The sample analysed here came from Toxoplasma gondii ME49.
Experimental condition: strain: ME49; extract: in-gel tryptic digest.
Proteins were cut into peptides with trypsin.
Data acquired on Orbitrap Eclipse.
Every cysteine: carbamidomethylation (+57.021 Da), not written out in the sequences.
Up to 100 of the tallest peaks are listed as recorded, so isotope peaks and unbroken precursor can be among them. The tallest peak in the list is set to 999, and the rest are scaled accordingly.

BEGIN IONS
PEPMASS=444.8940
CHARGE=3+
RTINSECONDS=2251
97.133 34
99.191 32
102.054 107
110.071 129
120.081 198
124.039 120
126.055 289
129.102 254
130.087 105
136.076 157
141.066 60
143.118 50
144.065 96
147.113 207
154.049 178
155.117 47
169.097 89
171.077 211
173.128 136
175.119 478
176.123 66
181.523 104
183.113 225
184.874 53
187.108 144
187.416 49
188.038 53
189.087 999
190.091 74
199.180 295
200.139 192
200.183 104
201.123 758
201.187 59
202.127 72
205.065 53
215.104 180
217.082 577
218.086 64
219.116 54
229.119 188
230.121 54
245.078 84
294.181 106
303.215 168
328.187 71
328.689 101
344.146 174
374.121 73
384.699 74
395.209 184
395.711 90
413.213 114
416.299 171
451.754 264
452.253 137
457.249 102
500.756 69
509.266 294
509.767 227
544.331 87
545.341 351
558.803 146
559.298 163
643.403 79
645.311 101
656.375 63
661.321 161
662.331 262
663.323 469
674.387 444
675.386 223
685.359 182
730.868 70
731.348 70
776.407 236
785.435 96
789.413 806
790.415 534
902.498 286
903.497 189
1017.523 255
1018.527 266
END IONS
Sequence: SEVDLDEEIKR [secure, 99%]
Modified residues: none | Calculated monoisotopic mass: 1331.6569 Da | Matched intensity: 62% | Taxon: Toxoplasma gondii | Neutral mass: 1331.660 Da | Order not shown by the fragments: S1-E2
Peaks accounted for:
ion	m/z
y1 +R	175.12
y2 +K	303.22
y3 +I	416.30
y4 +E	545.34
y5 +E	674.39
y6 +D	789.41
y6++	395.21
y7 +L	902.50
y7++	451.75
y8 +D	1017.52
y8++	509.27
y9++ +V	558.80
b2 +SE	217.08
y3-NH3++	200.14
y5-H2O	656.38
y5-H2O++	328.69
y8-NH3++	500.76
a2	189.09
internal-VD-CO	187.11
internal-EV-CO	201.12
internal-VD	215.10
internal-EV	229.12
internal-DE	245.08
internal-VDL	328.19
internal-EVD	344.15
internal-DEE	374.12
imm E	102.05
y1 13C	176.12
a2 13C	190.09
internal-EV-CO 13C	202.13
b2 13C	218.09
internal-EV 13C	230.12
y6++ 13C	395.71
y7++ 13C	452.25
y8++ 13C	509.77
y5 13C	675.39
y6 13C	790.42
y7 13C	903.50
y8 13C	1018.53